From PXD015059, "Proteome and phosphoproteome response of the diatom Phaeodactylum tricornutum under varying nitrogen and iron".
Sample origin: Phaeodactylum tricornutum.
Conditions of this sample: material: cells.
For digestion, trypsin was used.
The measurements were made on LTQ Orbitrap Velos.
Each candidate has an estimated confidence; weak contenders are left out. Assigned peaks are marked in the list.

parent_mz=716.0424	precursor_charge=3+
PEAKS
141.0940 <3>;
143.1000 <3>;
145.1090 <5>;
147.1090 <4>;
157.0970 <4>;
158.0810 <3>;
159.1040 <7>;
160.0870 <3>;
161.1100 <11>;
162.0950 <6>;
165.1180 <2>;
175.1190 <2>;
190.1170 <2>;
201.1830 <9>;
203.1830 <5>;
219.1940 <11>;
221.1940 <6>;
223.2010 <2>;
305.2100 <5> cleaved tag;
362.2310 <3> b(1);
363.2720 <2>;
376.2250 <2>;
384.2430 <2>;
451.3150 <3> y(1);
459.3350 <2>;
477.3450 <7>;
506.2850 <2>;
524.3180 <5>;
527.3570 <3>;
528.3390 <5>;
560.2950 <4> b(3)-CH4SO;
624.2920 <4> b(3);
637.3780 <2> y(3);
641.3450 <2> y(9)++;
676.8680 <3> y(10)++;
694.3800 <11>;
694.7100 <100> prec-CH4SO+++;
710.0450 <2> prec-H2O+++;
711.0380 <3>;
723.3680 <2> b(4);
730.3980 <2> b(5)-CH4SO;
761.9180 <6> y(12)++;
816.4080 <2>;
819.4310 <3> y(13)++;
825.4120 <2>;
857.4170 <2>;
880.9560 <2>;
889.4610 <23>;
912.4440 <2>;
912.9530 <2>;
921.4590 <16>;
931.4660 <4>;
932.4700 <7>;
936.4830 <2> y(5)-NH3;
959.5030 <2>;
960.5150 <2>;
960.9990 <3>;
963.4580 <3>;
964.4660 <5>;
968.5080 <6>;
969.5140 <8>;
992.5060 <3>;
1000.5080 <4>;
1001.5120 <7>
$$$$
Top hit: [+304.2054]-GM[+15.9949]DVAAGSAIC[+57.0215]RGEK[+304.2054]
Estimated confidence: strong, 90%
Mods: an iTRAQ 8-plex tag on the N-terminus, oxidation on M2, carbamidomethylation on C11 and an iTRAQ 8-plex tag on K15; Formula: C74[13C]14H152N26[15N]2O29S2; Theoretical neutral mass: 2145.1132 Da; Matched intensity: 38%; Bonds covered: 8 of 14; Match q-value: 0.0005; Protein's organism: Phaeodactylum tricornutum; Precursor neutral mass: 2145.105 Da; Order not shown by the fragments: G7-R12, G13-E14